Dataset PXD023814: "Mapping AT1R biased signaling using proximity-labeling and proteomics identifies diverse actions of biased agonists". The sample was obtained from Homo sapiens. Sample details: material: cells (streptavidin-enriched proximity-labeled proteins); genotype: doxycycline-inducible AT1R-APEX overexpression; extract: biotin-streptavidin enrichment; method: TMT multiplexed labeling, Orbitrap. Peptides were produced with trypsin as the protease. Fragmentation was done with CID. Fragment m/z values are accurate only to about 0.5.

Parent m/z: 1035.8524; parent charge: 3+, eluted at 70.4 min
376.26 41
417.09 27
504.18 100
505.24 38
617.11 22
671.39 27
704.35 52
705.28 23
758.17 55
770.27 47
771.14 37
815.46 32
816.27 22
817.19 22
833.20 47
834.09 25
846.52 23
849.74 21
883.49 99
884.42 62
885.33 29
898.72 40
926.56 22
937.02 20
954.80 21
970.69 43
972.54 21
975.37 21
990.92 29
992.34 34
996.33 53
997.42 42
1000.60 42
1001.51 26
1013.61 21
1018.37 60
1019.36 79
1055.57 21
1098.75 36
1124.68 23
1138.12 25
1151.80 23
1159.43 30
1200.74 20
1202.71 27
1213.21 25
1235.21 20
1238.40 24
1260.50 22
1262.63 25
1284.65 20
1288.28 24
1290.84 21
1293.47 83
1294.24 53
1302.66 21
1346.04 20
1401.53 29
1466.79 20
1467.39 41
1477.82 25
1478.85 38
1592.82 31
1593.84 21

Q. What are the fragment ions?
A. 417.09 y3, 504.18 y4, 617.11 y5, 704.35 y6, 833.20 y7, 996.33 y8, 1159.43 y9, 1288.28 y10, 758.17 y12++, 815.46 y13++, 671.39 b4, 770.27 b5, 883.49 b6, 1260.50 b9, 1055.57 b16++, 1013.61 b7-NH3, 505.24 y4 M+1, 705.28 y6 M+1, 834.09 y7 M+1, 884.42 b6 M+1, 997.42 y8 M+1

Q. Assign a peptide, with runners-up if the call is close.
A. (+229.16)-ILSQVLFTETDDPEEYYESLSELR
Reliability: very strong
Next best: n/a